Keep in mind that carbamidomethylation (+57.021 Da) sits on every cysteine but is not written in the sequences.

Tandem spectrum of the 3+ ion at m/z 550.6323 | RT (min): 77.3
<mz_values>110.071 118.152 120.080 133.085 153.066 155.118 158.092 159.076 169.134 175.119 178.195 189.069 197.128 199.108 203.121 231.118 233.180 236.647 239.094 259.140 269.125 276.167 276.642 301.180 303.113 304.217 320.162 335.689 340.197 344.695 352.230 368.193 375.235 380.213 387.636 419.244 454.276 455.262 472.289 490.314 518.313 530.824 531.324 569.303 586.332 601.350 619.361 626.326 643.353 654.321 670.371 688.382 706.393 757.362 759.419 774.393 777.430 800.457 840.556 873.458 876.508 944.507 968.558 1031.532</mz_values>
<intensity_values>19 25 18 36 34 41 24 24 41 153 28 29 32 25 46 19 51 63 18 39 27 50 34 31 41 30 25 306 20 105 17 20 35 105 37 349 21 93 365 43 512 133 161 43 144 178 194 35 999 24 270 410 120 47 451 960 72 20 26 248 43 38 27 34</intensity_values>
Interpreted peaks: 175.12 (y1+ +R), 276.17 (y2+ +T), 375.24 (y3+ +V), 472.29 (y4+ +P), 236.65 (y4++), 586.33 (y5+ +N), 643.35 (y6+ +G), 774.39 (y7+ +M), 873.46 (y8+ +V), 944.51 (y9+ +A), 1031.53 (y10+ +S), 233.18 (b2+ +[Dimethyl:2H(4)]-VT), 304.22 (b3+ +A), 419.24 (b4+ +D), 518.31 (b5+ +V), 619.36 (b6+ +T), 706.39 (b7+ +S), 777.43 (b8+ +A), 158.09 (y1-NH3+), 259.14 (y2-NH3+), 454.28 (y4-H2O+), 455.26 (y4-NH3+), 569.30 (y5-NH3+), 626.33 (y6-NH3+), 757.36 (y7-NH3+), 601.35 (b6-H2O+), 688.38 (b7-H2O+), 759.42 (b8-H2O+), 159.08 (int(SA)), 169.13 (int(PV-CO)), 189.07 (int(MG)), 197.13 (int(PV)), 203.12 (int(VM-CO)), 231.12 (int(VM)), 269.13 (int(GNP)), 303.11 (int(MGN)), 368.19 (int(GNPV))
Possible identities:
1) [Dimethyl:2H(4)]-VTADVTSAVMGNPVTR (high, 90%)
Elemental formula: C69H116[2H]4N20O24S
Calculated monoisotopic mass: 1648.8756 Da
Mass error: -0.3 ppm
Bonds covered: 14 of 15
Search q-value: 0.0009

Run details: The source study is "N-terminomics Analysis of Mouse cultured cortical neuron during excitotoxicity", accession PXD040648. The sample was taken from Mus musculus. Sample conditions: strain: C57BL/6; material: primary cortical neurons (embryonic, 7 days in vitro); medium: neurobasal medium with B27; extract: N-terminal peptide enrichment (TAILS); fraction: fraction 1. Digestion was done with trypsin. The instrument in this experiment was LTQ Orbitrap; ions were fragmented by HCD.